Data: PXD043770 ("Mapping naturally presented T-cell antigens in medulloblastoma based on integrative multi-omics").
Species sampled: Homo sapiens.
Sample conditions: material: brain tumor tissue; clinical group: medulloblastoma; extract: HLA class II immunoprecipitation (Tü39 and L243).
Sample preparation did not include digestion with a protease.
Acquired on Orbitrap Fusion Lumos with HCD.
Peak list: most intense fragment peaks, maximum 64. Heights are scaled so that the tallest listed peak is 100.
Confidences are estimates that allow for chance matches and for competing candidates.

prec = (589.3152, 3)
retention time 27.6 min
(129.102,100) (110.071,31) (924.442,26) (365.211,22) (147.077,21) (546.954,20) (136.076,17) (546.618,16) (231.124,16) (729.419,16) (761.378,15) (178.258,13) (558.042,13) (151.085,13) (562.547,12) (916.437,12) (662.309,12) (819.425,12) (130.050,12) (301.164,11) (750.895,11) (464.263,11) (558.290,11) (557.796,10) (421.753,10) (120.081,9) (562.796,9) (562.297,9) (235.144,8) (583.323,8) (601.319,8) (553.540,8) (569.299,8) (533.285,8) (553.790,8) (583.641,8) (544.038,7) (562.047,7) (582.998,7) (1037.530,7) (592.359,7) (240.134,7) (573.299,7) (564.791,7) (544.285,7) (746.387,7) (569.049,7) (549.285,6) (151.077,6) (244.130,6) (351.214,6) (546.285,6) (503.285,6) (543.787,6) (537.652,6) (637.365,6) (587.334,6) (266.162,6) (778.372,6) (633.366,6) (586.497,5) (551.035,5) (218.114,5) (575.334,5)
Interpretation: KHGGVIHIYVDKNSAQ (very strong)
Modified residues: none
Precursor error: -1.9 ppm
Bonds covered: 9 of 15
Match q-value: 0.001
Explained peaks: 147.077 -> y1+, 218.114 -> y2+, 662.309 -> y6+, 761.378 -> y7+, 924.442 -> y8+, 1037.530 -> y9+, 750.895 -> y14++, 819.425 -> y15++, 546.618 -> y15+++, 266.162 -> b2+, 592.359 -> b6+, 729.419 -> b7+, 365.211 -> b7++, 421.753 -> b8++, 503.285 -> b9++, 130.050 -> y1-NH3+, 575.334 -> b6-NH3+, 583.641 -> prec-NH3+++, 110.071 -> Imm-H, 136.076 -> Imm-Y, 546.954 -> y15+++ isotope